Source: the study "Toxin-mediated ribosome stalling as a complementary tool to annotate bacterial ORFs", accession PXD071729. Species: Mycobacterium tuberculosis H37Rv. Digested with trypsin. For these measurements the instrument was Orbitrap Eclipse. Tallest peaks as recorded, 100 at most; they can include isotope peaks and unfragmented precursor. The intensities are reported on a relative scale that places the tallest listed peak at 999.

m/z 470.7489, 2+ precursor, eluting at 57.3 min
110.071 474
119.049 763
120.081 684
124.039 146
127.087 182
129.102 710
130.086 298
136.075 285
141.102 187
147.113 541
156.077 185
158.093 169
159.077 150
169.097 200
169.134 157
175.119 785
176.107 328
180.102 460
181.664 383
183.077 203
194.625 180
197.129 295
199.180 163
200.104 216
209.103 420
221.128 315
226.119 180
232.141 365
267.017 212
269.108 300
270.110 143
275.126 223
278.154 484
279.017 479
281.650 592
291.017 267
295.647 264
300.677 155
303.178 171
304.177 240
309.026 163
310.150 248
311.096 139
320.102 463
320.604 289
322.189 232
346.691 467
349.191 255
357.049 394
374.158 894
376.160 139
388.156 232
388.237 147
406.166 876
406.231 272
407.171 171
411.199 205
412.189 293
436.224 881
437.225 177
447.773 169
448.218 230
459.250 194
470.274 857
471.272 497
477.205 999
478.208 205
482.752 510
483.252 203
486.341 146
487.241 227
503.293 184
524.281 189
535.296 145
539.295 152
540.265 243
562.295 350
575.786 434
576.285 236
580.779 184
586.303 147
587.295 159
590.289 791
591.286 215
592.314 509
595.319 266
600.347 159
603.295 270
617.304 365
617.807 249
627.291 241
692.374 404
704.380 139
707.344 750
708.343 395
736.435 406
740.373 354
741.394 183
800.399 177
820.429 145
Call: FTPALTGPH
Confidence: 0.90
Share of listed intensity explained: 11%
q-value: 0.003
Protein: Copper-sensing transcriptional repressor CsoR (csoR, P9WP49)
Residues: 88-96
Precursor neutral mass: 939.483 Da
Interpreted peaks: 110.071: imm H, 120.081: imm F, 156.077: y1+, 221.128: a2+, 310.150: y3+, 346.691: y7++, 411.199: y4+, 524.281: y5+, 595.319: y6+, 692.374: y7+